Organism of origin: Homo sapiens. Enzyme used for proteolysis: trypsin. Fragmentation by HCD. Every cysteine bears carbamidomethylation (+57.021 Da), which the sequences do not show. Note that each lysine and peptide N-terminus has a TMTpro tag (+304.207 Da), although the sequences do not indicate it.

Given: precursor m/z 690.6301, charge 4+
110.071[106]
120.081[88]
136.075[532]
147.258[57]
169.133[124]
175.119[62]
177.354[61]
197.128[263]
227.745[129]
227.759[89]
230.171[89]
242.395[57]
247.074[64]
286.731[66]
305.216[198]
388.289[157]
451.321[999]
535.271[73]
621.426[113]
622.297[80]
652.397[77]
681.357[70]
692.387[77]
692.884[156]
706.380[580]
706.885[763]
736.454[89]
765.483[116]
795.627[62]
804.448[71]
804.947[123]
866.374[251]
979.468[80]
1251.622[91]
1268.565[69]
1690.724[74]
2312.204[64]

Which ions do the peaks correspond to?
y1 451.321
y3 621.426
y4 736.454
b2 535.271
b3 622.297
b5 866.374
b7++ 706.380
b9++ 804.448
cleaved tag 305.216
b7++ M+1 706.885
b9++ M+1 804.947

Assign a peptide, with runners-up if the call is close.
#1 DDSEDLKPVIDGMDGIK	very strong, 99%

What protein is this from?
Protein kinase C zeta type (PRKCZ, Q05513), residues 226 to 242.

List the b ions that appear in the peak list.
b2, b3, b5, b7 and b9.